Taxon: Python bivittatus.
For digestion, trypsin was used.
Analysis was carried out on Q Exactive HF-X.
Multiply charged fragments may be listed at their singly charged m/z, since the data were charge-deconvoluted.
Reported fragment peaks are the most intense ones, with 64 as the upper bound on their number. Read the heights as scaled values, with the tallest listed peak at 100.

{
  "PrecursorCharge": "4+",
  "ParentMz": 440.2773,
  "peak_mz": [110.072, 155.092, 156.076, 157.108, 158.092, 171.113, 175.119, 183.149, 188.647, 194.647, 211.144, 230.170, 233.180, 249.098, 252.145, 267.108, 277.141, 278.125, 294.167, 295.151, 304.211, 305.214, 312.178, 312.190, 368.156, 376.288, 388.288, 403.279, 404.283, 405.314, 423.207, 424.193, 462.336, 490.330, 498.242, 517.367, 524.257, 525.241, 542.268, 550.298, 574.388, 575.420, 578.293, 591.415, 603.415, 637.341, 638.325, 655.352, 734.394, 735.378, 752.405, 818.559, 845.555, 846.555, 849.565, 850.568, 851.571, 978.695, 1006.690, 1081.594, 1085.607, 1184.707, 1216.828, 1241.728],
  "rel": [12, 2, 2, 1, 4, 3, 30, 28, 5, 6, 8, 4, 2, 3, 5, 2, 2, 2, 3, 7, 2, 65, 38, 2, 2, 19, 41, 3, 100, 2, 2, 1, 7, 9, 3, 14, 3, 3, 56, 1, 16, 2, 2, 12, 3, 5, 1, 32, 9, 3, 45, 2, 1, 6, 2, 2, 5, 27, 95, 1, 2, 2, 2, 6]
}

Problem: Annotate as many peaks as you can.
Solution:
imm(H): 110.072
y1-H2O: 157.108
y1-NH3: 158.092
int. IG: 171.113
y1: 175.119
int. PL-CO: 183.149
int. PL: 211.144
int. EH-H2O: 249.098
int. EH: 267.108
y2-H2O: 294.167
y2-NH3: 295.151
tag ion: 305.214
y2: 312.178
int. PLT: 312.190
int. TEH: 368.156
a1: 376.288
b1: 404.283
y3-H2O: 423.207
y3-NH3: 424.193
int. GK[TMTpro]-CO: 462.336
int. GK[TMTpro]: 490.330
b2: 517.367
y4-H2O: 524.257
y4-NH3: 525.241
y4: 542.268
b3: 574.388
int. PLTEH: 578.293
int. IGK[TMTpro]: 603.415
y5-H2O: 637.341
y5-NH3: 638.325
y5: 655.352
y6-H2O: 734.394
y6-NH3: 735.378
y6: 752.405
a4: 978.695
b4: 1006.690
y7: 1184.707
b6: 1216.828
y8: 1241.728

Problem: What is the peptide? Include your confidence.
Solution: [TMTpro]-VIGK[TMTpro]PLTEHR
Match confidence: 0.99

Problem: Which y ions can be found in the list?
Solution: y1, y2, y4, y5, y6, y7 and y8.

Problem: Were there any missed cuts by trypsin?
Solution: No.

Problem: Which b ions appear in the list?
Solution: b1, b2, b3, b4 and b6.